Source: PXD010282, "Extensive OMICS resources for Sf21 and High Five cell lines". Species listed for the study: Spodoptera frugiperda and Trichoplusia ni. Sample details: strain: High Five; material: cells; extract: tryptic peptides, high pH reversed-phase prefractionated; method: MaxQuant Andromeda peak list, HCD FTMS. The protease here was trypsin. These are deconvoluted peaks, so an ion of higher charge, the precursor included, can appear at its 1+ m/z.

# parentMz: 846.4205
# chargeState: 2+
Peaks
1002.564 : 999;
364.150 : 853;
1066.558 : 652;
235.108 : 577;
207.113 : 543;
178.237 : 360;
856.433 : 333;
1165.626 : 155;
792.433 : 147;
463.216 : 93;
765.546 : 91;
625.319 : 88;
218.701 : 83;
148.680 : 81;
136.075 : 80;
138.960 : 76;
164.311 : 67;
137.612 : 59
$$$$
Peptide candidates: {"SFEVYPIGSSAM(ox)FLK": "90%"}
Mods: oxidation on M12
Formula: C79H118N16O23S
Monoisotopic mass: 1690.8276 Da
Precursor error: -0.7 ppm
Explained intensity: 80%
Backbone bonds with an ion: 5 of 14
Protein's organism: Trichoplusia ni
Observed mass: 1690.826 Da
Assignments: {"y8": 856.433, "y10": 1066.558, "b2": 235.108, "b3": 364.150, "b4": 463.216, "y10-CH4SO": 1002.564, "y11-CH4SO": 1165.626, "a2": 207.113, "immonium Y": 136.075}